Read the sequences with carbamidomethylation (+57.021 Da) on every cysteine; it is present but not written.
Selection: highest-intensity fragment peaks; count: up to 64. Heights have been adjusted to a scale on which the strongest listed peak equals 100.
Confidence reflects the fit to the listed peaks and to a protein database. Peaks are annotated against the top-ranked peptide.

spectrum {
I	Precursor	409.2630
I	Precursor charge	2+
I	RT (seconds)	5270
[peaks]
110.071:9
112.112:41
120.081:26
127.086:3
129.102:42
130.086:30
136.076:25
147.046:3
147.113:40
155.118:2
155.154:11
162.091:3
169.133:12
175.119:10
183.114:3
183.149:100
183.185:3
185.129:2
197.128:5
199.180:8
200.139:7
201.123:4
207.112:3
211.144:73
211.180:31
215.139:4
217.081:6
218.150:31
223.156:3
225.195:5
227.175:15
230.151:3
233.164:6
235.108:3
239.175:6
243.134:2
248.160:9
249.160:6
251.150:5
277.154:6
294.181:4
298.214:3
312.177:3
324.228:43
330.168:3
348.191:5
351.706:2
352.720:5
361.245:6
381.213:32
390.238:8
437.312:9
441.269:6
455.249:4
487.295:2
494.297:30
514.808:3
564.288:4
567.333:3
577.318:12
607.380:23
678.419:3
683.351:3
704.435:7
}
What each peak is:
y1	147.113
y2	218.150
y3	381.213
y4	494.297
y5	607.380
y6	678.419
b2	211.144
b3	324.228
b4	437.312
y1-H2O	129.102
y1-NH3	130.086
y2-H2O	200.139
y2-NH3	201.123
a1	112.112
a2	183.149
int(AI)	185.129
int(IL-CO)	199.180
int(YA-CO)	207.112
int(IL)	227.175
int(YA)	235.108
int(LY-CO)	249.160
int(LY)	277.154
int(AIL)	298.214
int(LYA)	348.191
int(ILY)	390.238
imm Y	136.076
Candidate: [Delta:H(2)C(2)]-LAILYAK (prob. 0.90)
Monoisotopic mass: 816.5109 Da
Error: +0.6 ppm
Matched intensity: 71%
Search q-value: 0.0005
Measured neutral mass: 816.511 Da

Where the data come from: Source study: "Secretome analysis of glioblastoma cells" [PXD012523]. Material from Homo sapiens was analysed. Recorded for this sample: strain: LN308 glioblastoma cell line; material: conditioned medium (secretome); medium: serum-free DMEM; extract: ethanol-precipitated proteins, tryptic digest. Proteolytic enzyme: trypsin. The instrument was Q Exactive, and the fragmentation method was HCD.